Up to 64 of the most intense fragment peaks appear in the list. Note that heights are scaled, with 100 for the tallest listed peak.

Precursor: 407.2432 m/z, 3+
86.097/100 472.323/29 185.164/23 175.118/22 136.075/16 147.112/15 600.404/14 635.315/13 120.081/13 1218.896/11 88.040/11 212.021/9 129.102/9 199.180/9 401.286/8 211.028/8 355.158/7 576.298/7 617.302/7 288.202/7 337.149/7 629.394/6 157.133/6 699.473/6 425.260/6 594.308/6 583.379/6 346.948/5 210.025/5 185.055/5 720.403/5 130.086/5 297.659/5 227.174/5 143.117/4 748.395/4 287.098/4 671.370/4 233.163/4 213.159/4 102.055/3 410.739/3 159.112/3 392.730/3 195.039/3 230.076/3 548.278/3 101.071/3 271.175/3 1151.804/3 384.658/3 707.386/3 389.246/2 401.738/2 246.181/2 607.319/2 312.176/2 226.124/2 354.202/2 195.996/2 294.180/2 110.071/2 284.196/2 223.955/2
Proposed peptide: LRDYSIAIIR [high, 99%]
Molecular formula: C55H94N16O15; Theoretical neutral mass: 1218.7085 Da; Error: -0.6 ppm; Cleavages seen: 6 of 9; Stretches of unproven order: L1-Y4
Fragment annotation:
  175.118 y(1)
  288.202 y(2)
  401.286 y(3)
  472.323 y(4)
  548.278 b(4)
  635.315 b(5)
  748.395 b(6)
  271.175 y(2)-NH3
  617.302 b(5)-H2O
  607.319 a(5)
  720.403 a(6)
  199.180 internal II-CO
  227.174 internal II
  86.097 imm(L/I)
  88.040 imm(D)
  136.075 imm(Y)

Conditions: Origin (species): Arabidopsis thaliana. Experimental condition: material: seedlings; time: 14 days; extract: anti-GFP co-immunoprecipitate. Digestion was done with trypsin. Spectrometer: Q Exactive. Peaks come from MaxQuant's processed lists, in which most multiply charged fragments are given as 1+.